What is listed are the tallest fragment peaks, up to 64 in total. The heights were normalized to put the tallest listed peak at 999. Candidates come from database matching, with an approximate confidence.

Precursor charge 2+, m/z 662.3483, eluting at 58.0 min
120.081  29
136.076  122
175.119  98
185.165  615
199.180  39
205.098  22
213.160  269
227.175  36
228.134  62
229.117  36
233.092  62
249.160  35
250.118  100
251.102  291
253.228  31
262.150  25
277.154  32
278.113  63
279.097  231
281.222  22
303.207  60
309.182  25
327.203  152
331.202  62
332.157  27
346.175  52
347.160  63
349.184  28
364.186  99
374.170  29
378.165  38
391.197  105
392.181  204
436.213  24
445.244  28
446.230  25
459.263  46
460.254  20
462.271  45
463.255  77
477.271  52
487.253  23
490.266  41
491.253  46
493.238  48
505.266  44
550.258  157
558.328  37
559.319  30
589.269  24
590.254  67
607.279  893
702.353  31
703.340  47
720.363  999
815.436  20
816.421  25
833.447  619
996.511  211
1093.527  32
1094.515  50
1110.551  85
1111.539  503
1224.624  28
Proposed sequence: VLN[+0.9840]YILGGGSSSR
Reliability: 0.98
Close rivals: -
Modified residues: deamidation on N3; Formula: C57H94N16O20; Calculated monoisotopic mass: 1322.6830 Da; Bond coverage: 12 of 12; Taxon: Echinicola pacifica; Precursor neutral mass: 1322.682 Da; Residues whose order the peaks leave open: none
Ion assignments:
120.081  29 [n/a]
136.076  122 [immonium Y]
175.119  98 [y1]
185.165  615 [a2]
199.180  39 [int(IL-CO)]
205.098  22 [n/a]
213.160  269 [b2]
227.175  36 [int(IL)]
228.134  62 [int(LGG)]
229.117  36 [int(LN[+0.9840])]
233.092  62 [n/a]
249.160  35 [int(YI-CO)]
250.118  100 [n/a]
251.102  291 [int(N[+0.9840]Y-CO)]
253.228  31 [n/a]
262.150  25 [y2]
277.154  32 [int(YI)]
278.113  63 [n/a]
279.097  231 [int(N[+0.9840]Y)]
281.222  22 [n/a]
303.207  60 [n/a]
309.182  25 [n/a]
327.203  152 [n/a]
331.202  62 [n/a]
332.157  27 [y3-NH3]
346.175  52 [n/a]
347.160  63 [n/a]
349.184  28 [y3]
364.186  99 [n/a]
374.170  29 [n/a]
378.165  38 [n/a]
391.197  105 [n/a]
392.181  204 [int(LN[+0.9840]Y)]
436.213  24 [y4]
445.244  28 [n/a]
446.230  25 [n/a]
459.263  46 [n/a]
460.254  20 [n/a]
462.271  45 [n/a]
463.255  77 [a4]
477.271  52 [n/a]
487.253  23 [n/a]
490.266  41 [n/a]
491.253  46 [b4]
493.238  48 [y5]
505.266  44 [int(LN[+0.9840]YI)]
550.258  157 [y6]
558.328  37 [n/a]
559.319  30 [n/a]
589.269  24 [y7-H2O]
590.254  67 [y7-NH3]
607.279  893 [y7]
702.353  31 [y8-H2O]
703.340  47 [y8-NH3]
720.363  999 [y8]
815.436  20 [y9-H2O]
816.421  25 [y9-NH3]
833.447  619 [y9]
996.511  211 [y10]
1093.527  32 [y11-H2O]
1094.515  50 [y11-NH3]
1110.551  85 [n/a]
1111.539  503 [y11]
1224.624  28 [y12]

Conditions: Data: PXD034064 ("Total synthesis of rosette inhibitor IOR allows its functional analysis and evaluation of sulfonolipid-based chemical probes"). The peptides come from proteins digested with trypsin.